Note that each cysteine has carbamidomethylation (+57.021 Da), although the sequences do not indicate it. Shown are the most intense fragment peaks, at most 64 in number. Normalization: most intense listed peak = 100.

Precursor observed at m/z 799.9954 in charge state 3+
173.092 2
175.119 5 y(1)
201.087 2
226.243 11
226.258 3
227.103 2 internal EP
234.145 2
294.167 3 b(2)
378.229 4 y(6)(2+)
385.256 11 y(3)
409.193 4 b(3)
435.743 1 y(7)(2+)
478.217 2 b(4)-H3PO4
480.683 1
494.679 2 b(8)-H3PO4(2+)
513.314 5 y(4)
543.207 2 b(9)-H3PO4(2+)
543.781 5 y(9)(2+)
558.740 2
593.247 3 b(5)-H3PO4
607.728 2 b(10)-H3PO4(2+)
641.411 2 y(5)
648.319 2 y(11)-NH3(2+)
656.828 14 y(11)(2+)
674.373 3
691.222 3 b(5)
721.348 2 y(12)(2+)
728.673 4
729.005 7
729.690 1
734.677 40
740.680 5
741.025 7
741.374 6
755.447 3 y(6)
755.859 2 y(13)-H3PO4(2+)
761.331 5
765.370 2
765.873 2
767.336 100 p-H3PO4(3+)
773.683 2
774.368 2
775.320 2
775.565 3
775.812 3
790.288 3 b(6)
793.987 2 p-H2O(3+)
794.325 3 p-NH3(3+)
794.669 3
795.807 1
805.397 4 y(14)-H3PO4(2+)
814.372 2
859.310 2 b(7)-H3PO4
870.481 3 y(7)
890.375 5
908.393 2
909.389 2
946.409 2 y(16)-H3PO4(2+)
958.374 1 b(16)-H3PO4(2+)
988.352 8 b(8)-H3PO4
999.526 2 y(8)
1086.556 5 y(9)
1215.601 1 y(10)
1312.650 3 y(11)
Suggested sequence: RHDS(+79.97)DVS(+79.97)EPESEDNKQPLR (99%)
Elemental formula: C90H146N30O43P2 | Theoretical neutral mass: 2396.9635 Da | Mass error: +0.4 ppm | Cleavages seen: 15 of 18 | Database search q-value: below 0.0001 | Observed mass: 2396.964 Da

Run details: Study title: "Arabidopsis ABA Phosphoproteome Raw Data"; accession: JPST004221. The sample was sourced from Arabidopsis thaliana. Recorded for this sample: strain: Col-0; genotype: wild type; material: shoot; treatment: abscisic acid (ABA); dose: 50 µM; time: 90 min; extract: phosphopeptide enrichment (HAMMOC). Protease used: trypsin. Which instrument and fragmentation? Q Exactive and HCD.